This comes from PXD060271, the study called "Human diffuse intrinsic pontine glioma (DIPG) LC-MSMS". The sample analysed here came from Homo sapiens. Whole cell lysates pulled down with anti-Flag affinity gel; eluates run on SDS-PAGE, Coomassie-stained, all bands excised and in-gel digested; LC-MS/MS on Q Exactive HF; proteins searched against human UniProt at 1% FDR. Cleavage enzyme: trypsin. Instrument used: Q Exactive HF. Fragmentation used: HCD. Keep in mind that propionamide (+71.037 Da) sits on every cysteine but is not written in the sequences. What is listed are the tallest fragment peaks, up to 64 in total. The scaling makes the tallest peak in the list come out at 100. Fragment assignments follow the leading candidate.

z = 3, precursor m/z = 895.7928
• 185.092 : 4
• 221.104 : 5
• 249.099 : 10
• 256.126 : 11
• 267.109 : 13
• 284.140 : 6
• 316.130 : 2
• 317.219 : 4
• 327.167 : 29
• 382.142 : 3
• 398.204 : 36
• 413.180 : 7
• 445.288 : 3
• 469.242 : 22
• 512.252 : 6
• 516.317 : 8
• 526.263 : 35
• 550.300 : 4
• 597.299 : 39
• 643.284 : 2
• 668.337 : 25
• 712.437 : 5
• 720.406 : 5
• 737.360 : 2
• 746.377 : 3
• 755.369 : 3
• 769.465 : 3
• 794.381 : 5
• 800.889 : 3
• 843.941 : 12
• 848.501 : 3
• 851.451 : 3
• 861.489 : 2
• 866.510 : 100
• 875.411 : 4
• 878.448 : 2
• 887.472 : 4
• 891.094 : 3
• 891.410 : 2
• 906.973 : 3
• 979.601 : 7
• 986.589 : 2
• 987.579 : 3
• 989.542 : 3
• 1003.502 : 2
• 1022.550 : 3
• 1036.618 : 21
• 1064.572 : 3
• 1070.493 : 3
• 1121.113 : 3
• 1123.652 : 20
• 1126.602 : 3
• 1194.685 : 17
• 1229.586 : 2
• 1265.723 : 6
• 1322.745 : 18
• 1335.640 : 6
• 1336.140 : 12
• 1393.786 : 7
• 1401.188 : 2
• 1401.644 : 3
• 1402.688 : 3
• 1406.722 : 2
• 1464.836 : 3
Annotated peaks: {"861.49": "y6", "989.54": "y7 +Q", "1126.60": "y8 +H", "851.45": "y13^2+", "1022.55": "y16^2+ +TLQ", "382.14": "b3 +AYM[+15.9949]", "906.97": "y14-NH3^2+"}
Best candidate: AYM[+15.9949]LM[+15.9949]TLQGLEYLHQHWILHR
Assignment confidence: probable
Competing matches: nothing close
Mods: oxidation on M3 and oxidation on M5 | Elemental formula: C123H185N33O31S2 | Calculated monoisotopic mass: 2684.3356 Da | Matched intensity: 3% | Bond coverage: 6 of 20 | Source protein: Cyclin-dependent kinase 7 (CDK7, P50613) | Residues: 116-136 | Neutral mass: 2684.357 Da | Order taken from the database: A1-M3, L4-M5, T6-Q8, G9-L13, H16-R21